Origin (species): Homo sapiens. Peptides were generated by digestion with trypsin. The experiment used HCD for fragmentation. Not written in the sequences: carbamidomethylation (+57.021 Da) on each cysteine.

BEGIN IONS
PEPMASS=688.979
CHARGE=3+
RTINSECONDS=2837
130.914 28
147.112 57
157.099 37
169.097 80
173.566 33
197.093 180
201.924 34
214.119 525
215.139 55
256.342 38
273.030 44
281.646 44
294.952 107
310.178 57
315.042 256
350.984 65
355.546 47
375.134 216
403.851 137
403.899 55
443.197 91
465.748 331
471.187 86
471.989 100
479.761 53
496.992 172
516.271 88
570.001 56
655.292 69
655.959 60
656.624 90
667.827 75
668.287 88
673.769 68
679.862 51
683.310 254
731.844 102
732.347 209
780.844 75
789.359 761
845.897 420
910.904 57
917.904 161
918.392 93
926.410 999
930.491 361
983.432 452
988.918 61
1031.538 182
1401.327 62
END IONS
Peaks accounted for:
ion	m/z
y1 +K	147.112
y2 +Y	310.178
y8	930.491
y8 2+	465.748
y9 +T	1031.538
y9 2+	516.271
y13 2+	732.347
y16 2+ +CLD	926.410
y17 2+ +N	983.432
y17 3+	655.959
b2 +VN	214.119
y14-H2O 2+	780.844
y16-NH3 2+	917.904
b2-NH3	197.093
parent-NH3 3+	683.310
Best match: VNCLDEN[Deamidated]GMTPLMHAAYK, 80% / VN[Deamidated]CLDENGMTPLMHAAYK, 10%
Positional isomers that this scan does not fully resolve.
Protein: Ankyrin repeat and MYND domain-containing protein 2 (ANKMY2, Q8IV38)
Neutral mass: 2063.915 Da